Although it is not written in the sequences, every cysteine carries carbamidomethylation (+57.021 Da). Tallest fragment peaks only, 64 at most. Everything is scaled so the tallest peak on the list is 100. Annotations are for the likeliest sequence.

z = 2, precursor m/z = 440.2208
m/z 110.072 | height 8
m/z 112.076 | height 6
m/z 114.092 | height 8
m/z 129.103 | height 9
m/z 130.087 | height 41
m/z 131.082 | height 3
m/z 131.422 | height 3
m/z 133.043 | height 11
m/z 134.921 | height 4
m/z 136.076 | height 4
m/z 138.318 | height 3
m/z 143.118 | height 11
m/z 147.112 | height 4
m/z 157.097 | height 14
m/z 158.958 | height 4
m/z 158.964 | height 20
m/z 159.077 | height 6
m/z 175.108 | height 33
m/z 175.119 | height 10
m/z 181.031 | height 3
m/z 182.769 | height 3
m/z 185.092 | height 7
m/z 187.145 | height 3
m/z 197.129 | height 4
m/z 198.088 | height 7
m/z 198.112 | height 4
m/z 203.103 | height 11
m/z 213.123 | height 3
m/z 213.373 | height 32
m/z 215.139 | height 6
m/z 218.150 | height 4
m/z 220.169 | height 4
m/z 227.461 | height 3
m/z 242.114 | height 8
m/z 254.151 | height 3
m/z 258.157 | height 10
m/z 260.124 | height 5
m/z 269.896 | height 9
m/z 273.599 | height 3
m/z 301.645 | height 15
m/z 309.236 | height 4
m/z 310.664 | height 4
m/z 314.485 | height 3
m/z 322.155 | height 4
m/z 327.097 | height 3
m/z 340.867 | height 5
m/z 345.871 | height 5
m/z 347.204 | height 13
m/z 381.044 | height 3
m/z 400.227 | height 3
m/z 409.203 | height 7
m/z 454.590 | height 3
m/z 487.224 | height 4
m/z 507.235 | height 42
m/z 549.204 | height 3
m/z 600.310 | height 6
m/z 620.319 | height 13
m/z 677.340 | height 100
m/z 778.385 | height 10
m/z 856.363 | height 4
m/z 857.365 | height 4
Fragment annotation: 175.119 -> y1 +R, 347.204 -> y3 +TA, 507.235 -> y4 +C, 620.319 -> y5 +L, 310.664 -> y5++, 677.340 -> y6 +G, 778.385 -> y7 +T, 203.103 -> b2 +TT, 260.124 -> b3 +G, 185.092 -> b2-H2O, 242.114 -> b3-H2O, 175.108 -> a2, 131.082 -> internal TG-CO, 159.077 -> internal TG, 133.043 -> immonium C(cam)
Peptide matches:
1) TTGLCTAR, 0.99
Mods: only the fixed ones; Formula: C34H62N12O13S; Calculated monoisotopic mass: 878.4280 Da; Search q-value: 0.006; Neutral mass: 878.427 Da; Residues whose order the peaks leave open: T6-A7

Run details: Taxonomy: Xenopus laevis. The peptides result from digestion with trypsin. How were the spectra acquired? On Q Exactive HF-X, using HCD.